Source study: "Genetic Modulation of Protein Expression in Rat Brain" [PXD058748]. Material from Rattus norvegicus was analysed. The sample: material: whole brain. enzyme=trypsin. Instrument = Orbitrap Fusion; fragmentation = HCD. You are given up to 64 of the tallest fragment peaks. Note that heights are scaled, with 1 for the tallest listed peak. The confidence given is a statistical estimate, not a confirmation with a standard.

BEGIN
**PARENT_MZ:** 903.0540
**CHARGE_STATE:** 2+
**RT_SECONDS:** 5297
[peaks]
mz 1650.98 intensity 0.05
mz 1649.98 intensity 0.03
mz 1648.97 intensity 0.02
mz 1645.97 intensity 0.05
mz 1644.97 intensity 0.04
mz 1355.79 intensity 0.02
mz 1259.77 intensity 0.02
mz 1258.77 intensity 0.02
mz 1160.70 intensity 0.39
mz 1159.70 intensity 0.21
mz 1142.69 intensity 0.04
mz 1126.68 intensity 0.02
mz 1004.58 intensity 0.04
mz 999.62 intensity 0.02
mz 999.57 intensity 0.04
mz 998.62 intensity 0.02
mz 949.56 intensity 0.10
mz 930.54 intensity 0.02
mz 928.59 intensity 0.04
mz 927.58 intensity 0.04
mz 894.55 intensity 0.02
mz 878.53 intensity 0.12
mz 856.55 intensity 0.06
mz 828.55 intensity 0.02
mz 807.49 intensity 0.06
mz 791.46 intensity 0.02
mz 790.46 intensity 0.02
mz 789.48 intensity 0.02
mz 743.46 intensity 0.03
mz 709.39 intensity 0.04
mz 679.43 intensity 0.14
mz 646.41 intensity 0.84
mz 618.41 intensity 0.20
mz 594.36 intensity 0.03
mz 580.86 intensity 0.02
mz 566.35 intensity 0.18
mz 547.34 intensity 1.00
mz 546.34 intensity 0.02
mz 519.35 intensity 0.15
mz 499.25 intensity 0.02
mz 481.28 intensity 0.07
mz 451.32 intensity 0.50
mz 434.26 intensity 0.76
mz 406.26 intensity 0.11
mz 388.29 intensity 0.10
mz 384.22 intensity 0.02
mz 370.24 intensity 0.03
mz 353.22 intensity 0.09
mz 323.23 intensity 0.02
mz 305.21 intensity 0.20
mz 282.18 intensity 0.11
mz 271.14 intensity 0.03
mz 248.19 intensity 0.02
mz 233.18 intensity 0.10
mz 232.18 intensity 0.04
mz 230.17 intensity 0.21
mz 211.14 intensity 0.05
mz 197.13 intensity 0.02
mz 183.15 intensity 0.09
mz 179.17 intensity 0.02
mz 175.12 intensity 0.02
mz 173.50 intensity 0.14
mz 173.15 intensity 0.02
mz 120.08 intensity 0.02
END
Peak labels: {"183.15": "internal PI-CO", "197.13": "internal VP", "211.14": "internal PI", "271.14": "internal AAQ", "282.18": "internal PIA", "305.21": "whole tag", "353.22": "internal PIAA", "384.22": "internal IAAQ", "406.26": "a1", "434.26": "b1", "451.32": "y1", "481.28": "internal PIAAQ", "519.35": "a2", "547.34": "b2", "566.35": "y2", "594.36": "internal PIAAQL", "618.41": "a3", "646.41": "b3", "679.43": "y3", "743.46": "b4", "789.48": "y4-H2O", "790.46": "y4-NH3", "807.49": "y4", "828.55": "a5", "856.55": "b5", "878.53": "y5", "894.55": "p-NH3++", "927.58": "b6", "928.59": "b6 isotope", "949.56": "y6", "998.62": "b7", "999.62": "b7 isotope", "1126.68": "b8", "1159.70": "y8", "1258.77": "y9", "1259.77": "y9 isotope"}
Best hit: (+304.21)-ELVPIAAQLDK(+304.21) [very strong, 99%]
Precursor mass error: -1.2 ppm
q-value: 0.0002
Observed mass: 1804.093 Da
Residues the ladder does not order: none